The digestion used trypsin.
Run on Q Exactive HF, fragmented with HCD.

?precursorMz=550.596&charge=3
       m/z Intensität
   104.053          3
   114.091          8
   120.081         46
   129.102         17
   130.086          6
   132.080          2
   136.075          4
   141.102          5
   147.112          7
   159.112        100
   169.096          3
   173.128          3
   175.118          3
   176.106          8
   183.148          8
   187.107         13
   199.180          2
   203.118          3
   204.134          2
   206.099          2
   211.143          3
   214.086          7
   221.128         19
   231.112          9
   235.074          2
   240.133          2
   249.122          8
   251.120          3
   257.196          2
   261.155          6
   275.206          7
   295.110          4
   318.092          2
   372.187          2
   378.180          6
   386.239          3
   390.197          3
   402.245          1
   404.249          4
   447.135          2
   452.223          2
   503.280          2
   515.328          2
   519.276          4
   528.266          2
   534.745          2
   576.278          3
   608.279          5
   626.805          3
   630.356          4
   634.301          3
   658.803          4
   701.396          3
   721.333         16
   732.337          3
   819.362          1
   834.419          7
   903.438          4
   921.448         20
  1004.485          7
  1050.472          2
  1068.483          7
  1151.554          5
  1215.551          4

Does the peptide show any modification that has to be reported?
Yes, it carries oxidation on M6.

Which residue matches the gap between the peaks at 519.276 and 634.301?
The residue mass of aspartate (D) is 115.027, which matches the gap of 115.025.

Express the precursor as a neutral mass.
The expression (m/z − 1.00728) × 3 evaluates to 1648.766 Da.

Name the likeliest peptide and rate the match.
SVFTFM(+15.99)SLSDDEKK, 0.99

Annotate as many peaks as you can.
147.112 is y1 | 275.206 is y2 | 404.249 is y3 | 519.276 is y4 | 634.301 is y5 | 721.333 is y6 | 834.419 is y7 | 921.448 is y8 | 1068.483 is y9 | 534.745 is y9^2 | 1215.551 is y10 | 608.279 is y10^2 | 658.803 is y11^2 | 732.337 is y12^2 | 187.107 is b2 | 129.102 is y1-H2O | 130.086 is y1-NH3 | 257.196 is y2-H2O | 386.239 is y3-H2O | 903.438 is y8-H2O | 452.223 is y8-H2O^2 | 1004.485 is y9-CH4SO | 1050.472 is y9-H2O | 1151.554 is y10-CH4SO | 576.278 is y10-CH4SO^2 | 626.805 is y11-CH4SO^2 | 169.096 is b2-H2O | 159.112 is a2 | 221.128 is int(FT-CO) | 231.112 is int(FT-H2O) | 235.074 is int(M(+15.99)S) | 249.122 is int(FT) | 295.110 is int(FM(+15.99)) | 318.092 is int(SDD) | 447.135 is int(SDDE) | 104.053 is imm. M | 120.081 is imm. F

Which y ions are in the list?
y1, y2, y3, y4, y5, y6, y7, y8, y9, y10, y11 and y12.